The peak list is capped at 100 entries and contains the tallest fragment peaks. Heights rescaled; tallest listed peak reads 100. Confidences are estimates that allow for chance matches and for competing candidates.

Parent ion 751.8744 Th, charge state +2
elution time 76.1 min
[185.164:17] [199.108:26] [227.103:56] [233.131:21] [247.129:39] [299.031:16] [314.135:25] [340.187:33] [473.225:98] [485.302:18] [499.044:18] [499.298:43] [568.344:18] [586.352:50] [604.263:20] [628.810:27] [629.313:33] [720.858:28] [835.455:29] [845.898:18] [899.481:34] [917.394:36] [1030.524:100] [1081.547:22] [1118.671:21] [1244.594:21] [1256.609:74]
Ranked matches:
1. KKDITPTDMPELD (highly likely, 90%)
Modifications: none; Calculated mass: 1501.7334 Da; Explained intensity: 73%; Cleavages seen: 5 of 12; Source protein: Chaperonin GroEL (groEL, O67943); Location: 533-545
Peak identities: 247.129 (y2 +LD), 473.225 (y4 +PE), 604.263 (y5 +M), 917.394 (y8 +PTD), 485.302 (b4), 586.352 (b5 +T), 899.481 (b8 +PTD), 1030.524 (b9 +M), 1256.609 (b11 +PE), 628.810 (b11²⁺), 568.344 (b5-H2O), 199.108 (int(TP)), 227.103 (int(PE)), 314.135 (int(PTD)), 340.187 (int(PEL)), 629.313 (b11²⁺ M+1)

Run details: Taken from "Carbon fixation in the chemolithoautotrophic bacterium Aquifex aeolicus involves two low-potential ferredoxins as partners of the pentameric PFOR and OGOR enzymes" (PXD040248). Species: Aquifex aeolicus. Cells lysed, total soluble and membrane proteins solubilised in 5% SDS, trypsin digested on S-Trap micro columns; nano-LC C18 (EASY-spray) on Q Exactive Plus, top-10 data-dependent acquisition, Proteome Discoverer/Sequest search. Sample details: strain: VF5; material: cells; medium: SME mineral medium with H2/CO2 and thiosulfate; time: late exponential phase; extract: soluble fraction. The peptides result from digestion with trypsin. Method used for fragmentation: HCD.